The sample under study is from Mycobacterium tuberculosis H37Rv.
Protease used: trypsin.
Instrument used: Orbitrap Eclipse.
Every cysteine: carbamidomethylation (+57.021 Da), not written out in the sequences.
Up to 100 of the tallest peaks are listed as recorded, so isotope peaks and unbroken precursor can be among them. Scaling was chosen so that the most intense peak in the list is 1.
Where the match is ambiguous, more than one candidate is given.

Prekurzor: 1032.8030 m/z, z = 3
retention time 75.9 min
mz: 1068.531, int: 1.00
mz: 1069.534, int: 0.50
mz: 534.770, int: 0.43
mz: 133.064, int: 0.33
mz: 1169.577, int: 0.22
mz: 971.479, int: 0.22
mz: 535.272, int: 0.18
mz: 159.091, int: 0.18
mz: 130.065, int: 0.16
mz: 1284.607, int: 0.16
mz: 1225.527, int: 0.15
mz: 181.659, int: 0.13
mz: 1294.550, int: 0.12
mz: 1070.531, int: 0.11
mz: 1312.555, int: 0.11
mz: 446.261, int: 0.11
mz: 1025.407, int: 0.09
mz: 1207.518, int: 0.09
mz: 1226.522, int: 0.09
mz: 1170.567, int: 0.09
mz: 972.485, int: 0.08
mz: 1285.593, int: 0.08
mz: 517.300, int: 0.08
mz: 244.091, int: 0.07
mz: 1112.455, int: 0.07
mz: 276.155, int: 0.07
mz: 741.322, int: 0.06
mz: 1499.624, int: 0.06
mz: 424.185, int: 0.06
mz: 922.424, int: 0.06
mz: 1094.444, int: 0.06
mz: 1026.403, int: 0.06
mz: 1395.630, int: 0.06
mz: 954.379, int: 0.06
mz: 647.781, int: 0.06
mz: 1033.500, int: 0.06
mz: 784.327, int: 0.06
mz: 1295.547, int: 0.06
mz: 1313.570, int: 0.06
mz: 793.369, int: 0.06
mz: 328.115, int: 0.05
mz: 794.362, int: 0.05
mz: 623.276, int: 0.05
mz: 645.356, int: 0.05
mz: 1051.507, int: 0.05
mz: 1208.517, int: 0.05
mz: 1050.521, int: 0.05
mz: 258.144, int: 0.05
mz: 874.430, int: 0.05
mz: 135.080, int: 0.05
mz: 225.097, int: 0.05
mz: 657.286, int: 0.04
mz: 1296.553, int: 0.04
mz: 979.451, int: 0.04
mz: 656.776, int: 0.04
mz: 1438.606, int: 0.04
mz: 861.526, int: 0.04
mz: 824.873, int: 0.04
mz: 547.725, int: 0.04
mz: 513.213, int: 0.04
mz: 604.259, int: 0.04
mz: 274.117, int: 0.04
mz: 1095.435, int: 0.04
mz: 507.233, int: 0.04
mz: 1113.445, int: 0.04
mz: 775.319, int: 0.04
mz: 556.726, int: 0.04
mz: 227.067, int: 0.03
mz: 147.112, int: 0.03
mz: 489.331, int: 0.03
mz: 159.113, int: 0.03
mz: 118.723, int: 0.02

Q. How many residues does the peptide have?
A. Length: 29 residues.

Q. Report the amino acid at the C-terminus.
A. Lysine (K).

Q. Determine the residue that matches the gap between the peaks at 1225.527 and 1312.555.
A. Spacing 87.028 -> serine (S), residue mass 87.032.

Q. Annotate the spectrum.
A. 147.112 y1; 159.091 Imm-W; 225.097 b2; 244.091 int(QD); 258.144 y2-18; 274.117 b6-17^2; 276.155 y2; 424.185 int(PPND); 446.261 y4; 507.233 b5; 513.213 b10^2; 517.300 y5; 534.770 y10^2; 535.272 y10^2 13C; 547.725 b11-18^2; 556.726 b11^2; 604.259 b12-18^2; 623.276 int(PPNDQA); 645.356 y6; 647.781 b13-18^2; 656.776 b13^2; 741.322 b14-17^2; 784.327 b15-18^2; 874.430 y8; 954.379 b9; 971.479 y9; 972.485 y9 13C; 1025.407 b10; 1026.403 b10 13C; 1050.521 y10-18; 1051.507 y10-17; 1068.531 y10; 1069.534 y10 13C; 1070.531 y10 13C2; 1094.444 b11-18; 1112.455 b11; 1169.577 y11; 1207.518 b12-18; 1208.517 b12-18 13C; 1225.527 b12; 1226.522 b12 13C; 1284.607 y12; 1294.550 b13-18; 1295.547 b13-18 13C; 1296.553 b13-18 13C2; 1312.555 b13; 1395.630 y13-17

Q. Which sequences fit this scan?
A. {"SHGPQGTECASLSWSVQDTPPNDQAGLEK": "99%"}

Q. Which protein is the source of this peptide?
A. Probable multifunctional mycocerosic acid synthase membrane-associated Mas (mas, I6Y231), residues 1236 to 1264.

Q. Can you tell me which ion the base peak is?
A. The annotation at m/z 1068.531 is y10, which stands for the last 10 residues (PPNDQAGLEK), charge 1+.